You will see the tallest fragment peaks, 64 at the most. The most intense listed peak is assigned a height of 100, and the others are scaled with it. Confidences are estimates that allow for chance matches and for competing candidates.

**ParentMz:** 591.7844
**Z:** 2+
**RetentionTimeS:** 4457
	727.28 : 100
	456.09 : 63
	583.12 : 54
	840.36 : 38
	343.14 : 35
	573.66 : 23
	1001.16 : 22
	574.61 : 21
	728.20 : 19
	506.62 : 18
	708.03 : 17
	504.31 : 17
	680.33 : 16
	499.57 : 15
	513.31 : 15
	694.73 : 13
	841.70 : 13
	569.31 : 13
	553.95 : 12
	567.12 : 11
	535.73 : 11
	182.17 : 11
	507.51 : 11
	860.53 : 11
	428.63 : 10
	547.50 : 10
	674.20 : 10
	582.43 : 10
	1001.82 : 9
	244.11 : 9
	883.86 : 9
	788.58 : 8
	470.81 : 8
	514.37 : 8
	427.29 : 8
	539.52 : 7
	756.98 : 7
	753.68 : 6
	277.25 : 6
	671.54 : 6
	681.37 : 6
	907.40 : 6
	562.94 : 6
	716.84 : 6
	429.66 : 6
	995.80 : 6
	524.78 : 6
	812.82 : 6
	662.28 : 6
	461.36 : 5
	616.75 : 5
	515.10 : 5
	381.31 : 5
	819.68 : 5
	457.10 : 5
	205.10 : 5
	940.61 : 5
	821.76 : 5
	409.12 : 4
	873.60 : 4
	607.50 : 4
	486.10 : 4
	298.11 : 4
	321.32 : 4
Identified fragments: {"y1": 182.17, "b2": 244.11, "b3": 343.14, "b4": 456.09, "b4 iso1": 457.10, "b5": 513.31, "p-H2O^2": 583.12, "y6": 727.28, "y6 iso1": 728.20, "y7": 840.36}
Interpretation: GWVLGPNNYY
Posterior probability: 0.98
Lower-ranked matches: none found
Molecular formula: C57H75N13O15 | Monoisotopic mass: 1181.5506 Da | Precursor mass error: +3.1 ppm | Share of listed intensity explained: 42% | Source protein: 26S proteasome non-ATPase regulatory subunit 8 (PSMD8, P48556) | Location: 307-316 | Species: Homo sapiens | Neutral mass: 1181.554 Da | Peptide ends: one end was not made by the enzyme

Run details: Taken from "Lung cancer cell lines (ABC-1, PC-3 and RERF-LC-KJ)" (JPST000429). organism=Homo sapiens. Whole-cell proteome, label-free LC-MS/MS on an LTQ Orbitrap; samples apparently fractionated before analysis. Sample conditions: strain: RERF-LC-KJ; material: cells; health: lung adenocarcinoma. Cleavage enzyme: trypsin. Acquired on LTQ Orbitrap with CID. Fragment masses are of low resolution, good to about 0.5 m/z.